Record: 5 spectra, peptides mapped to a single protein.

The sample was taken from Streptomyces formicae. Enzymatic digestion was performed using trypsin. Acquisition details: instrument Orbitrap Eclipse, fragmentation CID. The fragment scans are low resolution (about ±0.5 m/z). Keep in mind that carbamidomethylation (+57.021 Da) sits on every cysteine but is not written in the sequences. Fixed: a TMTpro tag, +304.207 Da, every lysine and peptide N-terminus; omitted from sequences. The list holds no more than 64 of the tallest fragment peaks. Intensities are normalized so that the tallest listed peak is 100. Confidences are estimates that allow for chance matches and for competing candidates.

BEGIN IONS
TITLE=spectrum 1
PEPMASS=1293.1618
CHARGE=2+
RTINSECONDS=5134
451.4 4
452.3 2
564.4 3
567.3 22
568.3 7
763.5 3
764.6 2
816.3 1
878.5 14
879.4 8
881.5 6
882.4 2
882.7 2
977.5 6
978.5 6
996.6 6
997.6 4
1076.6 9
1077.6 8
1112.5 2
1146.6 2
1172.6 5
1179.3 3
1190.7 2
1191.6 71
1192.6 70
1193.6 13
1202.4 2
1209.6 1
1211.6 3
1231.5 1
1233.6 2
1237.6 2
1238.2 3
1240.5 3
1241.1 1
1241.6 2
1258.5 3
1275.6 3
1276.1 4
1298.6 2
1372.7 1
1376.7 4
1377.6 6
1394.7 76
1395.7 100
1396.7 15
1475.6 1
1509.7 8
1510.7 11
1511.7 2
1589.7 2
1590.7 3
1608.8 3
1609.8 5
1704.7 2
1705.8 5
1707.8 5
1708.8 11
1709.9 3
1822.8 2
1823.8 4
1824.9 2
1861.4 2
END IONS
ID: FDPVDVVDPGEDDTSELK (near certain)
Assigned peaks: 451.4 (y1) | 564.4 (y2) | 881.5 (y5) | 996.6 (y6) | 1240.5 (y8) | 1394.7 (y10) | 1509.7 (y11) | 1608.8 (y12) | 1707.8 (y13) | 567.3 (b2) | 878.5 (b5) | 977.5 (b6) | 1076.6 (b7) | 1191.6 (b8) | 1589.7 (b12) | 1704.7 (b13) | 1376.7 (y10-H2O) | 1377.6 (y10-NH3) | 1590.7 (y12-H2O) | 568.3 (b2 M+1) | 879.4 (b5 M+1) | 882.4 (y5 M+1) | 997.6 (y6 M+1)

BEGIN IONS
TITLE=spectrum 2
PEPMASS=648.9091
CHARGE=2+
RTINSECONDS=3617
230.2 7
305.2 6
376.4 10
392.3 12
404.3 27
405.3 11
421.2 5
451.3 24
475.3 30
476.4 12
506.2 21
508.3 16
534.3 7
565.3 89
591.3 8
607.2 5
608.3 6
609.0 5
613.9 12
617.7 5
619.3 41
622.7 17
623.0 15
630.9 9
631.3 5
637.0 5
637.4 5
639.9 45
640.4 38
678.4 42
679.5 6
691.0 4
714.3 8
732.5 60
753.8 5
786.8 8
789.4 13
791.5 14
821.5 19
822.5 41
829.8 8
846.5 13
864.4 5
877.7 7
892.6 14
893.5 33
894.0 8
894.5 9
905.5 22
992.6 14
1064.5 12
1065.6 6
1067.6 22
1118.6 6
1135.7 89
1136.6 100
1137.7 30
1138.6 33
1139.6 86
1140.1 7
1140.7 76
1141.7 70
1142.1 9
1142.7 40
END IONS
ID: SNILGGK (near certain)
Assigned peaks: 451.3 (y1) | 508.3 (y2) | 565.3 (y3) | 678.4 (y4) | 791.5 (y5) | 905.5 (y6) | 392.3 (b1) | 506.2 (b2) | 619.3 (b3) | 732.5 (b4) | 789.4 (b5) | 846.5 (b6) | 714.3 (b4-H2O) | 591.3 (a3) | 639.9 (p-H2O++) | 679.5 (y4 M+1)

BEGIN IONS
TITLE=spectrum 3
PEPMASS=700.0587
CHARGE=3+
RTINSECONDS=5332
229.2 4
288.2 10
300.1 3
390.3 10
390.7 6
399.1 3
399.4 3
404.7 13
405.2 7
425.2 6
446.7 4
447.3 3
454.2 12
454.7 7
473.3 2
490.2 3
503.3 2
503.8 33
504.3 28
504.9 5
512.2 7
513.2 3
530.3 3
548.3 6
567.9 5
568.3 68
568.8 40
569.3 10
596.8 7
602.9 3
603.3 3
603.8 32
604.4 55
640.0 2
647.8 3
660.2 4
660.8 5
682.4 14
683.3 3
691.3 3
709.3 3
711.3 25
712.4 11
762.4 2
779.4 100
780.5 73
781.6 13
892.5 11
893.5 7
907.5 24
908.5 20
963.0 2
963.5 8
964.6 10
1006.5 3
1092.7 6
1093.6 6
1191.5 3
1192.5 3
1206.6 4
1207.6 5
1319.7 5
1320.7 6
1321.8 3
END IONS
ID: GADYPVVEALPGILSHR (near certain)
Assigned peaks: 399.1 (y3) | 512.2 (y4) | 682.4 (y6) | 779.4 (y7) | 390.3 (y7++) | 892.5 (y8) | 446.7 (y8++) | 963.5 (y9) | 1092.7 (y10) | 1191.5 (y11) | 548.3 (b3) | 711.3 (b4) | 404.7 (b5++) | 907.5 (b6) | 454.2 (b6++) | 1006.5 (b7) | 503.8 (b7++) | 568.3 (b8++) | 1206.6 (b9) | 603.8 (b9++) | 1319.7 (b10) | 762.4 (y7-NH3) | 473.3 (y9-H2O++) | 530.3 (b3-H2O) | 405.2 (a2) | 513.2 (y4 M+1) | 712.4 (b4 M+1) | 893.5 (y8 M+1) | 1192.5 (y11 M+1)

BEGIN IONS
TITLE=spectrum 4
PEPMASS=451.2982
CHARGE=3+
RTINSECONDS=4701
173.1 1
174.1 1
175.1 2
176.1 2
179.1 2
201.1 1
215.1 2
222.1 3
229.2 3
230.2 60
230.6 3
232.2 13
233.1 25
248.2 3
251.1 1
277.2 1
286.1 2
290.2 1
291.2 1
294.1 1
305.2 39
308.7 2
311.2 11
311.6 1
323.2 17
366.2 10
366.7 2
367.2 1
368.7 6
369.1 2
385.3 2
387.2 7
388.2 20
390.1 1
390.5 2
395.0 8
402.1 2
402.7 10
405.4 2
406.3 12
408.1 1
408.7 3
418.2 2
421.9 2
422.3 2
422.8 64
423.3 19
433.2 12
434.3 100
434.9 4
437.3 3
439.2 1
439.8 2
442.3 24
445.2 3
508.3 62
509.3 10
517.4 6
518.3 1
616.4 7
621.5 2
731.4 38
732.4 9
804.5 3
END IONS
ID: LVVDLGK (near certain)
Assigned peaks: 508.3 (y2) | 311.2 (y3++) | 368.7 (y4++) | 517.4 (b2) | 616.4 (b3) | 731.4 (b4) | 366.2 (b4++) | 422.8 (b5++) | 433.2 (y1-H2O) | 434.3 (y1-NH3) | 442.3 (b6-H2O++) | 509.3 (y2 M+1) | 518.3 (b2 M+1) | 732.4 (b4 M+1)

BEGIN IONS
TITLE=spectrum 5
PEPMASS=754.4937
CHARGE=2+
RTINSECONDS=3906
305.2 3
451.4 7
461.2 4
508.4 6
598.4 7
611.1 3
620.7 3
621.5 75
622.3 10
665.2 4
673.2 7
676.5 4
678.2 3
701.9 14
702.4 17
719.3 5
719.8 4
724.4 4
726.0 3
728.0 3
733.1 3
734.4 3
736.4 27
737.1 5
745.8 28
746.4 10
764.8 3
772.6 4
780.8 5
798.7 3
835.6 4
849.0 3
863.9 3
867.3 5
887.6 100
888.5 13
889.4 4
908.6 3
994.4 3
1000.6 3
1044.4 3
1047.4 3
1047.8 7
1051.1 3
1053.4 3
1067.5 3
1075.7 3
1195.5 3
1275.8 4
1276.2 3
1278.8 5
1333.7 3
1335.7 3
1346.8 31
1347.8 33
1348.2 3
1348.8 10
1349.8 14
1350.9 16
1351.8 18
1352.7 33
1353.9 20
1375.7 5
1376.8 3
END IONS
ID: RLVVDLGK (near certain)
Assigned peaks: 451.4 (y1) | 508.4 (y2) | 621.5 (y3) | 736.4 (y4) | 835.6 (y5) | 1047.8 (y7) | 461.2 (b1) | 772.6 (b4) | 887.6 (b5) | 1000.6 (b6) | 745.8 (p-H2O++) | 746.4 (p-NH3++) | 622.3 (y3 M+1) | 888.5 (b5 M+1)

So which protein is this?
Phytase-like domain-containing protein (KY5_0552, A0A291Q1F8).

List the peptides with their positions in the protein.
GADYPVVEALPGILSHR (230-246), FDPVDVVDPGEDDTSELK (305-322), SNILGGK (355-361), RLVVDLGK (388-395), LVVDLGK (389-395).

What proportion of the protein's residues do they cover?
50/455 residues (11%).